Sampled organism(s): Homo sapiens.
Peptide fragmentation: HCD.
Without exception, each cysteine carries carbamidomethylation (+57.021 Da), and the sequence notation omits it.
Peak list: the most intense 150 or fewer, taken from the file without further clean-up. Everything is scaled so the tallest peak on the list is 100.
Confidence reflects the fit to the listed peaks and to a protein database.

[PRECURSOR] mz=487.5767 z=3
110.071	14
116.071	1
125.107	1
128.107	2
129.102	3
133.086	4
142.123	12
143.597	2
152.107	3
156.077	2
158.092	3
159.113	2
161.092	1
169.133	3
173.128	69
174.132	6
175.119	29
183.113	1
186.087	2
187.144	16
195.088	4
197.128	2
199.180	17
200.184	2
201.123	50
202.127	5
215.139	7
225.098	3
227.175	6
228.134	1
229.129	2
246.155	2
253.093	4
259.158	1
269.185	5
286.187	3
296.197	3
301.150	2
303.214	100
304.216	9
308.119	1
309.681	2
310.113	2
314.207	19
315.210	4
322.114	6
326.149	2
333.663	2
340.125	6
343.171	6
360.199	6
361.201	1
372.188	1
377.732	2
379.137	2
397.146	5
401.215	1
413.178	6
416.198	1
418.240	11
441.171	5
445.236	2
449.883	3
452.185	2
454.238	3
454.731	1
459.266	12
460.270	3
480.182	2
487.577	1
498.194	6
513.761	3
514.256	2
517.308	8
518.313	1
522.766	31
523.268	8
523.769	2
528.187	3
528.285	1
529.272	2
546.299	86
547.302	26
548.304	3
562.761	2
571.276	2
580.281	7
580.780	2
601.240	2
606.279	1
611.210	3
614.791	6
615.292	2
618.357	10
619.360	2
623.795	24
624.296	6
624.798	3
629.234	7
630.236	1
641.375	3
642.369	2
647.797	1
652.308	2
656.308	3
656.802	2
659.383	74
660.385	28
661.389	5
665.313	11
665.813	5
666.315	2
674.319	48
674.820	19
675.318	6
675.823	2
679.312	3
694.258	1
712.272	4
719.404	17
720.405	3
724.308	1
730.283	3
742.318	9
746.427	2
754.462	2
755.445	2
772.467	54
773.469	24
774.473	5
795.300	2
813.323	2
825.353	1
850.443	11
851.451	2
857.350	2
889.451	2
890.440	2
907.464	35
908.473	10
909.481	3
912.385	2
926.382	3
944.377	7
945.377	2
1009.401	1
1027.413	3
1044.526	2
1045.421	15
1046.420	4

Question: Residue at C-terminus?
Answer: Arginine (R)

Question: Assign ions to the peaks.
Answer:
  110.071 imm(H)
  143.597 y2-NH3^2
  158.092 y1-NH3
  175.119 y1
  187.144 a2
  195.088 int. HG
  197.128 b2-H2O
  215.139 b2
  225.098 int. DH-CO
  253.093 int. DH
  259.158 y4^2
  286.187 y2-NH3
  303.214 y2
  304.216 y2 isotope
  309.681 y5^2
  310.113 int. DHG
  322.114 int. SDH-H2O
  340.125 int. SDH
  397.146 int. SDHG
  401.215 y3-NH3
  413.178 b8-H2O^2
  416.198 y11^3
  418.240 y3
  441.171 int. TSDH
  449.883 y12^3
  454.238 y8^2
  487.577 precursor^3
  513.761 y9-H2O^2
  514.256 y9-NH3^2
  517.308 y4
  518.313 y4 isotope
  522.766 y9^2
  523.268 y9^2 isotope
  523.769 y9^2 2nd isotope
  571.276 y10-H2O^2
  580.281 y10^2
  580.780 y10^2 isotope
  614.791 y11-H2O^2
  615.292 y11-H2O^2 isotope
  618.357 y5
  619.360 y5 isotope
  623.795 y11^2
  624.296 y11^2 isotope
  624.798 y11^2 2nd isotope
  665.313 y12-H2O^2
  665.813 y12-H2O^2 isotope
  666.315 y12-H2O^2 2nd isotope
  674.319 y12^2
  674.820 y12^2 isotope
  675.318 y12^2 2nd isotope
  675.823 y12^2 3rd isotope
  719.404 y6
  720.405 y6 isotope
  724.308 b7-H2O
  742.318 b7
  825.353 b8-H2O
  850.443 y7
  851.451 y7 isotope
  889.451 y8-H2O
  890.440 y8-NH3
  907.464 y8
  908.473 y8 isotope
  909.481 y8 2nd isotope
  1044.526 y9

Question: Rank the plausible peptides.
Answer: ITSDHGMTTVDKR
How sure: 0.99
Probable co-eluting peptide: SLLLSVNAR (2+), giving b2 201.123, y2 246.155, b3 314.207, y3 360.199, y4 459.266, y5 546.299, y6 659.383, y7 772.467